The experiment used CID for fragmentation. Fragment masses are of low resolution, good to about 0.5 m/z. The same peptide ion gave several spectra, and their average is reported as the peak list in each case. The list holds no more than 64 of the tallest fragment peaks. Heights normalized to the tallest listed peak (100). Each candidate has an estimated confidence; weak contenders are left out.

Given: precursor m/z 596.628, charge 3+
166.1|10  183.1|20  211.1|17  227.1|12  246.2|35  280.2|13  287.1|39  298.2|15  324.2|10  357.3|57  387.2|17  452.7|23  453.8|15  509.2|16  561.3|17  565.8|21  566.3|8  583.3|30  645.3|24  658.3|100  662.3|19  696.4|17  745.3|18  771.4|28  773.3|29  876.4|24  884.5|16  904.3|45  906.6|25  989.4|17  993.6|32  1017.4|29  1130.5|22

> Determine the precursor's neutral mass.
Mass (neutral) 1786.862 Da, computed as (m/z − 1.00728) × 3.

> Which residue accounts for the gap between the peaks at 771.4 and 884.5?
Spacing 113.1 -> leucine or isoleucine (L/I), residue mass 113.1.

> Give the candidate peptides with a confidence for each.
  RDDNSGQMLLPLSDAR	secure, 99%

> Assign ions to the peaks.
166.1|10[n/a]  183.1|20[n/a]  211.1|17[n/a]  227.1|12[n/a]  246.2|35[y2]  280.2|13[n/a]  287.1|39[n/a]  298.2|15[n/a]  324.2|10[n/a]  357.3|57[n/a]  387.2|17[b3]  452.7|23[b8++]  453.8|15[n/a]  509.2|16[b9++]  561.3|17[y5]  565.8|21[b10++]  566.3|8[n/a]  583.3|30[n/a]  645.3|24[b6]  658.3|100[y6]  662.3|19[b12-NH3++ or b12-H2O++]  696.4|17[n/a]  745.3|18[a7]  771.4|28[y7]  773.3|29[b7]  876.4|24[n/a]  884.5|16[y8]  904.3|45[b8]  906.6|25[n/a]  989.4|17[n/a]  993.6|32[n/a]  1017.4|29[b9]  1130.5|22[b10]

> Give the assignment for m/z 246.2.
The peak at m/z 246.2 is the ion y2, which here means the last 2 residues (AR), charge 1+.

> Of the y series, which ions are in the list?
y2, y5, y6, y7 and y8.

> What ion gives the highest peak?
m/z 658.3 corresponds to y6, i.e. the last 6 residues (PLSDAR), charge 1+.

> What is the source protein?
Plectin (Plec, P30427), residues 4006 to 4021.